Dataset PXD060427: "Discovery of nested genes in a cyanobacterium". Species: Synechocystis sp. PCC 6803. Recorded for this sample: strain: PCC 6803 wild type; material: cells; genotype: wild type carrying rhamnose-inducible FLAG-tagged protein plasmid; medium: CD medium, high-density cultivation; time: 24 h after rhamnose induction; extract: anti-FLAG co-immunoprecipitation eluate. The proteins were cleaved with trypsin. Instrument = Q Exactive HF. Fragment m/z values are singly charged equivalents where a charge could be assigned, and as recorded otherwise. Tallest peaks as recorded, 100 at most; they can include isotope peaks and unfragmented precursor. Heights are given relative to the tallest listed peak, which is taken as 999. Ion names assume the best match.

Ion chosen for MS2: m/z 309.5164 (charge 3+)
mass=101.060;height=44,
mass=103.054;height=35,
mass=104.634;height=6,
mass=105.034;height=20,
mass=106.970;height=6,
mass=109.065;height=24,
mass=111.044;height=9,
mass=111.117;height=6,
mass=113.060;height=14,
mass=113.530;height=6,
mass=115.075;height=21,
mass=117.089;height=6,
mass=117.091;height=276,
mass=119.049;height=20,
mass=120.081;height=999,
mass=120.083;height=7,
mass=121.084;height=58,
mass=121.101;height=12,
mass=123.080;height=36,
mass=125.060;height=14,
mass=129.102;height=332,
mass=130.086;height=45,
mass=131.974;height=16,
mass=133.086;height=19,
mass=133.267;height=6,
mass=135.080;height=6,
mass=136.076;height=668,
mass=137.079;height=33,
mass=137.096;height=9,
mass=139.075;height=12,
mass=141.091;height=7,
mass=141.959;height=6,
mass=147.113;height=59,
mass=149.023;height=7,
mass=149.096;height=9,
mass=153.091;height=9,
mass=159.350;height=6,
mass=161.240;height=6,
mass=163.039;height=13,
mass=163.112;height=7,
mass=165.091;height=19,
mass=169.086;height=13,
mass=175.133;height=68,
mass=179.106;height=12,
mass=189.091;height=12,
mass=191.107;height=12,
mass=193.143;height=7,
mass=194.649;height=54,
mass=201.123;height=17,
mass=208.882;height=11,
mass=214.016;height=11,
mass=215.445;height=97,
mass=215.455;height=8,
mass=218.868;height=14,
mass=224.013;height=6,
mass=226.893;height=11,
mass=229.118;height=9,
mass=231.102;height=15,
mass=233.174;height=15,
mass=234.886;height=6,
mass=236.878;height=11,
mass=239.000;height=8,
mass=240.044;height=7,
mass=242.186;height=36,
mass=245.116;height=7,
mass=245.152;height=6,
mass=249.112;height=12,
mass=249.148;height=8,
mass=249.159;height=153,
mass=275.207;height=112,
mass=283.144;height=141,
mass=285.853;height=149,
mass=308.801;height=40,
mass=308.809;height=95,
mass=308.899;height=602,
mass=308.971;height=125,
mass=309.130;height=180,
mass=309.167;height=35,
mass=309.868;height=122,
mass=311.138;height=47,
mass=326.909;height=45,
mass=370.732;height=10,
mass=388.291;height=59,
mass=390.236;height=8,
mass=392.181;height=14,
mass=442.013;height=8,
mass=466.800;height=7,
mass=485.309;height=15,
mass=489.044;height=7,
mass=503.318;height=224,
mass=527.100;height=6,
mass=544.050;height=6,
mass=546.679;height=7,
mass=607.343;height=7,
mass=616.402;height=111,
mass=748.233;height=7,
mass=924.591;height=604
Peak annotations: y1 +K at 147.113 | y2 +K at 275.207 | y3 +L at 388.291 | y3++ at 194.649 | y4 +D at 503.318 | y5 +L at 616.402 | y6++ +Y at 390.236 | b2 +FY at 311.138 | y1-H2O at 129.102 | y1-NH3 at 130.086 | y4-H2O at 485.309 | a2 at 283.144 | int. LD-CO at 201.123 | int. LD at 229.118 | int. LK at 242.186 | int. YLD at 392.181 | F immonium at 120.081 | Y immonium at 136.076 | F immonium iso1 at 121.084 | Y immonium iso1 at 137.079
Rank 1: FYLDLKK 0.99
Modified residues: none; Formula: C46H71N9O11; Calculated monoisotopic mass: 925.5273 Da; Error: +0.1 ppm; Share of listed intensity explained: 48%; Backbone bonds with an ion: 6 of 6; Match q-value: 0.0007; Source protein: Soluble hydrogenase 42 kD subunit (sll1559, P74281); Position in protein: 223-229; Organism: Synechocystis sp.